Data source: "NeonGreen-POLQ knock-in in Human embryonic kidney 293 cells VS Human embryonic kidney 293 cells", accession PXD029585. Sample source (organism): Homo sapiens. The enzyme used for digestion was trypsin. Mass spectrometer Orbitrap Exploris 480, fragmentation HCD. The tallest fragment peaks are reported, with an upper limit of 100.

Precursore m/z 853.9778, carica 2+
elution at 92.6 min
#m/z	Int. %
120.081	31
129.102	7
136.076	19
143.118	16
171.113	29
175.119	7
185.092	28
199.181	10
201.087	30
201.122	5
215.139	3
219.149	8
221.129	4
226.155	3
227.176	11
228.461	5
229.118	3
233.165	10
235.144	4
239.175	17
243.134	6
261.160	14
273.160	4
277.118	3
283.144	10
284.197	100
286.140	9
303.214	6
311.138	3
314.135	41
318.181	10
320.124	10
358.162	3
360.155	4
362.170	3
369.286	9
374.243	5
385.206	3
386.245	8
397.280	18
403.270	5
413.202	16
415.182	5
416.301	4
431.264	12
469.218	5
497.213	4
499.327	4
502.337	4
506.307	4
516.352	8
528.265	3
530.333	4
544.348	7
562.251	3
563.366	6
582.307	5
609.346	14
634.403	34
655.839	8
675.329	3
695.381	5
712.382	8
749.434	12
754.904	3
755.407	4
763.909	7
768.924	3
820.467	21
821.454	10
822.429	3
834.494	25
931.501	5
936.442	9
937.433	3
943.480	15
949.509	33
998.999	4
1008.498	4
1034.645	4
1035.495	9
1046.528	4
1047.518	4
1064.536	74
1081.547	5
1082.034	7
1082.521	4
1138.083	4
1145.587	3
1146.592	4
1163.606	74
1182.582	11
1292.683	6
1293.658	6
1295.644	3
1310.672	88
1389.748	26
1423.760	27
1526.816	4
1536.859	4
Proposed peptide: GLLLFVDEADAFLRK
Assignment confidence: confident, 99%
Formula: C80H127N19O22 | Calculated monoisotopic mass: 1705.9403 Da | Cleavages seen: 12 of 14 | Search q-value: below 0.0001 | Observed mass: 1705.941 Da
Peak annotations: F immonium 120.081; y1-H2O 129.102; a2 143.118; b2 171.113; int LL-CO 199.181; int EA 201.087; int LL 227.176; int LF-CO 233.165; int LF 261.160; b3 284.197; y2 303.214; int FVD 362.170; a4 369.286; int LLF 374.243; b4 397.280; int VDEA 415.182; y3 416.301; a5 516.352; b5 544.348; y4 563.366; y10++ 582.307; y5 634.403; y11++ 655.839; y12++ 712.382; y6 749.434; y13++ 768.924; y7 820.467; y8-H2O 931.501; y8 949.509; y9-H2O 1046.528; y9-NH3 1047.518; y9 1064.536; y10-H2O 1145.587; y10-H2O isotope 1146.592; y10 1163.606; y11-NH3 1293.658; y11 1310.672; y12 1423.760